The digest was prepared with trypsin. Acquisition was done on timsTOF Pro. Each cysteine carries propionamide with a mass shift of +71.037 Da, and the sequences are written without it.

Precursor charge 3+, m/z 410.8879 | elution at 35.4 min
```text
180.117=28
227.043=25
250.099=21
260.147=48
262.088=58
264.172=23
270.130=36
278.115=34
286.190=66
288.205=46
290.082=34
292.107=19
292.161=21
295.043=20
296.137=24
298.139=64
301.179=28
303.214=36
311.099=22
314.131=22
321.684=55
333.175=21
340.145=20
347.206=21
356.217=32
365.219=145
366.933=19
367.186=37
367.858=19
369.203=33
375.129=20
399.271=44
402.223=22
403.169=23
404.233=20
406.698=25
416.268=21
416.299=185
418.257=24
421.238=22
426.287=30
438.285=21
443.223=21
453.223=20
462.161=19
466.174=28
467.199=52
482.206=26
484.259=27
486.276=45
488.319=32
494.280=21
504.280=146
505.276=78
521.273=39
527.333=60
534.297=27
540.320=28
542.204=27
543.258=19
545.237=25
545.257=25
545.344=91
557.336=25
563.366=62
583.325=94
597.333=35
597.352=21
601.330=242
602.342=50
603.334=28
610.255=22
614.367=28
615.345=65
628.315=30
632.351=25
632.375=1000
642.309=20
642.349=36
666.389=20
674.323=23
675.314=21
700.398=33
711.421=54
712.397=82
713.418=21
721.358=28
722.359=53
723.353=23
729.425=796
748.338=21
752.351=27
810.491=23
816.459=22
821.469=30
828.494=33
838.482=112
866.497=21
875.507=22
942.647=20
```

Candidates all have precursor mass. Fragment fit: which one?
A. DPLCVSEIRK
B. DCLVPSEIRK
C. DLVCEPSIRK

DCLVPSEIRK (B).

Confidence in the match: confident, 99%
Interpreted peaks: 303.214 [y2], 416.299 [y3], 545.344 [y4], 632.375 [y5], 729.425 [y6], 365.219 [y6++], 828.494 [y7], 290.082 [b2], 403.169 [b3], 286.190 [y2-NH3], 399.271 [y3-NH3], 527.333 [y4-H2O], 264.172 [y4-H2O++], 614.367 [y5-H2O], 615.345 [y5-NH3], 711.421 [y6-H2O], 712.397 [y6-NH3], 356.217 [y6-H2O++], 810.491 [y7-H2O], 262.088 [a2], 484.259 [int(CLVP)], 583.325 [int(PSEIR)]